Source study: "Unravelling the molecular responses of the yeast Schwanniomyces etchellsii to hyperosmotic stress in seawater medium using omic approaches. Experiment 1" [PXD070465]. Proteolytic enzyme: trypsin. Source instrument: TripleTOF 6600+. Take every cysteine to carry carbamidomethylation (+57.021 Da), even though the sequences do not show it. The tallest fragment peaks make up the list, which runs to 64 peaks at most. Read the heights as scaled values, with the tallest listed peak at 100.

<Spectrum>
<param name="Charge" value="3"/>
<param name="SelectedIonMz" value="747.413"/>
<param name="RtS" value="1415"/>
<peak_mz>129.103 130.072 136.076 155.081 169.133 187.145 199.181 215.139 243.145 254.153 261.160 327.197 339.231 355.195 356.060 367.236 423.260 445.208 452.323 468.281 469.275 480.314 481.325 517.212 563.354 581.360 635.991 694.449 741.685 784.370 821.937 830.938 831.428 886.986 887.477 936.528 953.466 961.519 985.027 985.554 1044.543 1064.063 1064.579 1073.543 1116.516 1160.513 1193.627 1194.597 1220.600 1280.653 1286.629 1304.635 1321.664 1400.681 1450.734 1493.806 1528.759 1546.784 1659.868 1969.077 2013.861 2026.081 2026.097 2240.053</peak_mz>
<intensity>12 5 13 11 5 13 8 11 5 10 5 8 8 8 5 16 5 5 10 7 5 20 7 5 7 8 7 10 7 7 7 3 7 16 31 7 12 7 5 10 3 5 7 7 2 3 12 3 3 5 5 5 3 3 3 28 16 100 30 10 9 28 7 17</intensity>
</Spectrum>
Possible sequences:
  LTGPVLLPQQYDEAKLNVNK, 99%
PTMs: none | Chemical formula: C101H166N26O31 | Calculated monoisotopic mass: 2239.2212 Da | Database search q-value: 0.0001 | Precursor neutral mass: 2239.217 Da | Order not shown by the fragments: P8-Q9, Y11-V18, N19-K20
Fragment ions:
m/z 129.10: y1-H2O
m/z 136.08: Imm-Y
m/z 155.08: internal-GP
m/z 187.15: a2
m/z 215.14: b2
m/z 243.15: y2-H2O
m/z 254.15: b3-H2O
m/z 261.16: y2
m/z 355.20: internal-TGPV
m/z 367.24: internal-GPVL
m/z 468.28: b5
m/z 563.35: b6-H2O
m/z 581.36: b6
m/z 694.45: b7
m/z 821.94: y14-NH3 2+
m/z 886.99: y15 2+
m/z 936.53: y16 2+
m/z 985.03: y17 2+
m/z 1064.06: y19 2+
m/z 1193.63: y10
m/z 1304.64: y11-NH3
m/z 1321.66: y11
m/z 1528.76: y13-H2O
m/z 1546.78: y13
m/z 1659.87: y14
m/z 1969.08: y17
m/z 2026.10: y18